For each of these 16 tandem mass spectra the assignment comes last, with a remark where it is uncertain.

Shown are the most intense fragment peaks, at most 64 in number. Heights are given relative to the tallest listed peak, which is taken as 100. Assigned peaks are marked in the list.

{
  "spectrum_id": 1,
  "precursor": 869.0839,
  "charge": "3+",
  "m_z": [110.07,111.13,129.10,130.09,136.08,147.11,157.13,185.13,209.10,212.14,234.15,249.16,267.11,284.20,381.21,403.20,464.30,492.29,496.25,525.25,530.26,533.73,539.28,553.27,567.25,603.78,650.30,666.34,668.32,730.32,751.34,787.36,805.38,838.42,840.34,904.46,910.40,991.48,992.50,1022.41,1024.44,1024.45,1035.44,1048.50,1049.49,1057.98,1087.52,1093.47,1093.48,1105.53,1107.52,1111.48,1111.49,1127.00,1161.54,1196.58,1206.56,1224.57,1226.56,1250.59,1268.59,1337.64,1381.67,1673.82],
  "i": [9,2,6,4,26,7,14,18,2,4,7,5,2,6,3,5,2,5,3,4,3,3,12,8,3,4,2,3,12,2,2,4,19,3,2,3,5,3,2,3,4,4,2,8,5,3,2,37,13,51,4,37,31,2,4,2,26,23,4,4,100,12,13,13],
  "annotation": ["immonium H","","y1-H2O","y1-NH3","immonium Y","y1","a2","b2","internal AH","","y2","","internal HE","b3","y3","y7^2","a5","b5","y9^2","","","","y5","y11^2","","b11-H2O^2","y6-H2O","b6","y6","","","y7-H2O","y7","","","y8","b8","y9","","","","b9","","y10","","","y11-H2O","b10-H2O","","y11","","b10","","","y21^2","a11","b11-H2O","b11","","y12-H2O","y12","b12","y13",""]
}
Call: AIVAHC[+71.0371]EDNSLIYGGSVHEGTFSK, good, 90%

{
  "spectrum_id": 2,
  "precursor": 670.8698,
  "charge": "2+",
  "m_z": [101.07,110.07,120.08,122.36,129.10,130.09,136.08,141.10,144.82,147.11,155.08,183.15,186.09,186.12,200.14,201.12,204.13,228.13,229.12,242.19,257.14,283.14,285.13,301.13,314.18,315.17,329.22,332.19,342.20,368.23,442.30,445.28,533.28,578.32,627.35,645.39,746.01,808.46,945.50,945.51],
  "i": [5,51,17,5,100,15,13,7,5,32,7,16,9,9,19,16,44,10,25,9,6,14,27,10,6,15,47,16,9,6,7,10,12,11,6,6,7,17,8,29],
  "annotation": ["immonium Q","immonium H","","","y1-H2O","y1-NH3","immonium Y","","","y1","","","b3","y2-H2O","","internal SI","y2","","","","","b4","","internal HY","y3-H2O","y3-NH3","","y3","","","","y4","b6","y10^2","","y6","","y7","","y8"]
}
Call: GGAPIHYSILQGK, firm, 99%

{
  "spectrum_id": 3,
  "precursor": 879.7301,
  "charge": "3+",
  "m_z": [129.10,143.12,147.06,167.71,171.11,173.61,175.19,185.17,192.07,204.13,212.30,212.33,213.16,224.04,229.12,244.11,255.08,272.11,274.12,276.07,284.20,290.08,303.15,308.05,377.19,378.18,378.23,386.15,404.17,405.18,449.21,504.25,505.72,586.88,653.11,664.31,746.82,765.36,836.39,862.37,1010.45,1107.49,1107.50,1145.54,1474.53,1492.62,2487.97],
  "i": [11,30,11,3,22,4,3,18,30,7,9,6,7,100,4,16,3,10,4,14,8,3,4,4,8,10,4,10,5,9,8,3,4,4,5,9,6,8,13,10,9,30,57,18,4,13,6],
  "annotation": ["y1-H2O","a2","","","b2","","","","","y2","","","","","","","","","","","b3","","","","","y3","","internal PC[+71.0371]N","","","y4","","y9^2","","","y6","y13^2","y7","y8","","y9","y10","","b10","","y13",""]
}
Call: GLLDSEDC[+71.0371]KLPC[+71.0371]NPC[+71.0371]ATTNAC[+71.0371]GK, good, 90%

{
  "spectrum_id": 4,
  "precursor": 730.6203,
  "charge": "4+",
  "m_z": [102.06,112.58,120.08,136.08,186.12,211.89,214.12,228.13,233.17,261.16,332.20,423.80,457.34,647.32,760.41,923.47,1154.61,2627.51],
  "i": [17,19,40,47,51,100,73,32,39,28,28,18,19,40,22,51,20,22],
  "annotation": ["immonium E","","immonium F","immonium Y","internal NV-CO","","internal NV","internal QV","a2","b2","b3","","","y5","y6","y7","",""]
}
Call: IFAPTDQEGEQVINVIGNAYIEEEIK, tentative, 60% or something unlisted, tentative, 40%

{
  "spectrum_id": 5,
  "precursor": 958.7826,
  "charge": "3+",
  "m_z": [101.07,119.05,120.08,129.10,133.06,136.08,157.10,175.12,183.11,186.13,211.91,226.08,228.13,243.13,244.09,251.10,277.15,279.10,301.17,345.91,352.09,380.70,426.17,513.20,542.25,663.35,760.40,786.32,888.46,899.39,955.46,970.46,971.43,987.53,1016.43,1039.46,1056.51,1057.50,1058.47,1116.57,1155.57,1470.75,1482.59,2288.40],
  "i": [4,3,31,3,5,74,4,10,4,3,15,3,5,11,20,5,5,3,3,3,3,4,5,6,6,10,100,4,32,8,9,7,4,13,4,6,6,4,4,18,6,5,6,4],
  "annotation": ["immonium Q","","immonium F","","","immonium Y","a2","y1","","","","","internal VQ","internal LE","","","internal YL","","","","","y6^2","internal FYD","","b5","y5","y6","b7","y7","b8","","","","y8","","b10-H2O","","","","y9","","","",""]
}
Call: SPEEVEDIASFYDYLEVQPPEVYR, good, 90%

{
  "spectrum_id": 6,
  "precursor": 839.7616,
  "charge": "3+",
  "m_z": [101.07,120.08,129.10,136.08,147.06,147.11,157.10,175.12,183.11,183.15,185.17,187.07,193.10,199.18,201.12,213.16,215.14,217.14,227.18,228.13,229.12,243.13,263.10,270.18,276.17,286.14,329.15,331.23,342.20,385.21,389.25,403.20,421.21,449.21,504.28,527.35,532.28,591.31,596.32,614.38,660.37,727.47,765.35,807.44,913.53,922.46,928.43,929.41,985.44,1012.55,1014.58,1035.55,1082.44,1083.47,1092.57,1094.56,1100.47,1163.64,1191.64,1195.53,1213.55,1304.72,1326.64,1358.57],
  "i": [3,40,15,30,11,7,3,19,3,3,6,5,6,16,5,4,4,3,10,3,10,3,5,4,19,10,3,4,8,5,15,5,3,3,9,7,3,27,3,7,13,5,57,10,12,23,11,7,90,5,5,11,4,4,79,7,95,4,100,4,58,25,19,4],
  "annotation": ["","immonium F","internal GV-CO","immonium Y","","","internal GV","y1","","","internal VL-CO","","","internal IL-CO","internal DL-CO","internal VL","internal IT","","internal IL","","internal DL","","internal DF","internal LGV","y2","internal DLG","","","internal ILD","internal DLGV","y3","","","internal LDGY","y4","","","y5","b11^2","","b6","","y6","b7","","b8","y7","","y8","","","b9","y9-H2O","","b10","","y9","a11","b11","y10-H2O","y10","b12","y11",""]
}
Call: KGDFVLFDLGVILDGYC[+71.0371]SDITR, good, 90%

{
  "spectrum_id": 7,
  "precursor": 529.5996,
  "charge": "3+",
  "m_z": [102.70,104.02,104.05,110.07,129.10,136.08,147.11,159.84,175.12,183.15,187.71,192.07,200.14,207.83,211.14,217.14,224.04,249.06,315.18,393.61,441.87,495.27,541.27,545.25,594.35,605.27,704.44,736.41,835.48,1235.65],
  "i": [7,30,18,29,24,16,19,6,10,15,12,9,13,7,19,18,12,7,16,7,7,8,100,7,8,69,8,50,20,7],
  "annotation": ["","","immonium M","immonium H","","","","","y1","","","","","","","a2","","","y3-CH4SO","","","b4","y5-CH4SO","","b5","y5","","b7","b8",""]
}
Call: MLLHVAAVM(ox)PEGM(ox)R, good, 90%

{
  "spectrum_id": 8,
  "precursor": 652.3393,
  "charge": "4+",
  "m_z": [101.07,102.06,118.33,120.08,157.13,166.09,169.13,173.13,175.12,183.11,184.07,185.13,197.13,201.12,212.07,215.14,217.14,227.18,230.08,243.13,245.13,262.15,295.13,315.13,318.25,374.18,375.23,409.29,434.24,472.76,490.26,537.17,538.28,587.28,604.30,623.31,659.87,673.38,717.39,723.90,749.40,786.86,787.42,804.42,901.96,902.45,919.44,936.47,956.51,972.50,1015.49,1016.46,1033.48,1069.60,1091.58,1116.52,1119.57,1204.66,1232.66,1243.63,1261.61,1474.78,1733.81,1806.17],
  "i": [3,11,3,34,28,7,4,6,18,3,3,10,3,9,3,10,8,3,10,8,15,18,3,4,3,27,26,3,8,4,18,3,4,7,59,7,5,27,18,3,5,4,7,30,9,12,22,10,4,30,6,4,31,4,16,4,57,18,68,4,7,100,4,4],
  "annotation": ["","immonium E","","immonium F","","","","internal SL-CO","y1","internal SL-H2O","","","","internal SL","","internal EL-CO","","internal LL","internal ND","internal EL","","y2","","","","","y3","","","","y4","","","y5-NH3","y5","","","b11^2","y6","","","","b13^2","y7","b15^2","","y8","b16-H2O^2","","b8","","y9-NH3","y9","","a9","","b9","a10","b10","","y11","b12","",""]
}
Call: RRGELVSC[+71.0371]FLLEVNDSLNDISR, good, 90%

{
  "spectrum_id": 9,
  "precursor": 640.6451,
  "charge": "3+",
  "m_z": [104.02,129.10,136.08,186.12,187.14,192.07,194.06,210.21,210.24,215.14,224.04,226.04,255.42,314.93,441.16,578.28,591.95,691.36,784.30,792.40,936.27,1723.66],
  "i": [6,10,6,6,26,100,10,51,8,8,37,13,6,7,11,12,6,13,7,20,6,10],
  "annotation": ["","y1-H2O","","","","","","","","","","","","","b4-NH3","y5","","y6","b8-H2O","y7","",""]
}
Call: QVDDAASDLNVTLTDSQK, tentative, 60% or something unlisted, tentative, 40%

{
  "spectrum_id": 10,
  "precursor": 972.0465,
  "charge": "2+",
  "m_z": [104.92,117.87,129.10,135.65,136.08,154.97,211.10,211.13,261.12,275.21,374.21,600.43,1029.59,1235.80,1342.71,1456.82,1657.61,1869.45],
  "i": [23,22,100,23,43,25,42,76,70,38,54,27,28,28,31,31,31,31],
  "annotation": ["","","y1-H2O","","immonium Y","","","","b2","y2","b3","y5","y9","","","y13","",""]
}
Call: YPLLNAEIQGDELIVKK, good, 90%

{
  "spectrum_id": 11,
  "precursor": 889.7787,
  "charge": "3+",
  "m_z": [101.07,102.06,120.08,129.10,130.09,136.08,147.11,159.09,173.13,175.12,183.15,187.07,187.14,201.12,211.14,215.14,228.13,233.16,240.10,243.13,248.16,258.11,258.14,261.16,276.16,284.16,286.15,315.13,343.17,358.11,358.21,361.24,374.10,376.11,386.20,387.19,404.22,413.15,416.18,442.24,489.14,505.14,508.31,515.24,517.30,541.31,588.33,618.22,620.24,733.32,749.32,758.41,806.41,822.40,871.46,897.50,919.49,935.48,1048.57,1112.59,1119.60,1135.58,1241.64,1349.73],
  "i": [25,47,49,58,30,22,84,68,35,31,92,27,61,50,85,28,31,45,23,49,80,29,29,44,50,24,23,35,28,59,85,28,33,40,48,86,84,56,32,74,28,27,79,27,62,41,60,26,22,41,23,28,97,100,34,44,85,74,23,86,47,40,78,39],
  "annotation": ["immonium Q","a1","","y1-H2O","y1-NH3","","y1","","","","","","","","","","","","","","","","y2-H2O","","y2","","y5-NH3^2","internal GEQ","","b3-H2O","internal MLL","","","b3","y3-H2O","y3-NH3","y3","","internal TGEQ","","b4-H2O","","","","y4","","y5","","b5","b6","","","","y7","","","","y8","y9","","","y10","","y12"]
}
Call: EMDMLLATGEQVTISLLSM(ox)ALQEK, firm, 98%

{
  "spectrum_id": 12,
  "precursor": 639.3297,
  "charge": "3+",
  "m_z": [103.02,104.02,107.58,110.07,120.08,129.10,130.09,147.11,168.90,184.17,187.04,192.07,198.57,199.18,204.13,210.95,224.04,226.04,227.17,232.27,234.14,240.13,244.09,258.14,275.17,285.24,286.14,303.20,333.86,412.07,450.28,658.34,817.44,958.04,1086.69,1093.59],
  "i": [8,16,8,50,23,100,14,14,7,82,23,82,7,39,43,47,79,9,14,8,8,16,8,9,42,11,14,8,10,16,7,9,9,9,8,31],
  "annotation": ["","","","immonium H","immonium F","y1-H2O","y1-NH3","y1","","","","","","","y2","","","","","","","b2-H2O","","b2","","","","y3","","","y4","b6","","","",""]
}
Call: KETDLAHVDQVETFVGK, good, 90%

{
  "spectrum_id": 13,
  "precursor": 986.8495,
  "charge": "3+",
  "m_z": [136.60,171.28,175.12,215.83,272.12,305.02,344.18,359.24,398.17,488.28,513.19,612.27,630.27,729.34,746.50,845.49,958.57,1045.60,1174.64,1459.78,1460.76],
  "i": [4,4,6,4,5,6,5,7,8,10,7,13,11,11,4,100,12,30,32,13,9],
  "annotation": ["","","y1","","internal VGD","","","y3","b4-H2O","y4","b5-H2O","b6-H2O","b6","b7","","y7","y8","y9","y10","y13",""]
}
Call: ETNADVVITEIGGTVGDIESLPFLEAIR, good, 90%

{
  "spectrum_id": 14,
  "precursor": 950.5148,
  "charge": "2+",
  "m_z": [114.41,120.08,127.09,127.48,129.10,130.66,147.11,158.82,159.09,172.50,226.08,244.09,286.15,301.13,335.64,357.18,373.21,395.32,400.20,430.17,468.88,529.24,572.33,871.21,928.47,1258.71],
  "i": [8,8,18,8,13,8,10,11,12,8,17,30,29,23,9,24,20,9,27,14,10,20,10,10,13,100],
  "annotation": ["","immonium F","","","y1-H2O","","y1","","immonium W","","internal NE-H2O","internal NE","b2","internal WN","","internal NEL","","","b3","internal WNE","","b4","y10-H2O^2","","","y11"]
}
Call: VWNELPVNLEEVFIAK, tentative, 45% or VWNEIPVNLEEVFIAK, tentative, 45%
Mass alone cannot separate the I and L versions.

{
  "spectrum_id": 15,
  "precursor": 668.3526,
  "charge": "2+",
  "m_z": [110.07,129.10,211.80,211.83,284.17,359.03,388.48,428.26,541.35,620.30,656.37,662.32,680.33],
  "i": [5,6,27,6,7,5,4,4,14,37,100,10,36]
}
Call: unidentified

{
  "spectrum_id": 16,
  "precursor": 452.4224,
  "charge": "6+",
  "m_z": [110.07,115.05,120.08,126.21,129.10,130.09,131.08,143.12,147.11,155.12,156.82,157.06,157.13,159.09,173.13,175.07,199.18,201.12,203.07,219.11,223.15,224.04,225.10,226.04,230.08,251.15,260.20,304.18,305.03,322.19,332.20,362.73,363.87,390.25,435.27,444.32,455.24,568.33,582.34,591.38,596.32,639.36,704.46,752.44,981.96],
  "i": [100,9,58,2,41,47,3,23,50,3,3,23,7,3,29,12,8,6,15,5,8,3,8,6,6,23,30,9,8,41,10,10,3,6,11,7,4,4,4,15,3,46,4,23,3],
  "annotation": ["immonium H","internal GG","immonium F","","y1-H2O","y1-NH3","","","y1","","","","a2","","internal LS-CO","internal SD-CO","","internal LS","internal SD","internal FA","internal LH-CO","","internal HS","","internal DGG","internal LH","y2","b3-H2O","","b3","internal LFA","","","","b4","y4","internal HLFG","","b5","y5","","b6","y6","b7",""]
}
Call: ALHLFGLLSDGGVHSHINHLFALLK, good, 90%

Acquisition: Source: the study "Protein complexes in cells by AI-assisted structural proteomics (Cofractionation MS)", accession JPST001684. Organism of origin: Bacillus subtilis subsp. subtilis str. 168. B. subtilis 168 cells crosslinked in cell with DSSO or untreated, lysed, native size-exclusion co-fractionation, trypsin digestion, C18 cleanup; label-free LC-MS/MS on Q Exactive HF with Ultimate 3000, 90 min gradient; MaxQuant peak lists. Proteins were cut into peptides with trypsin.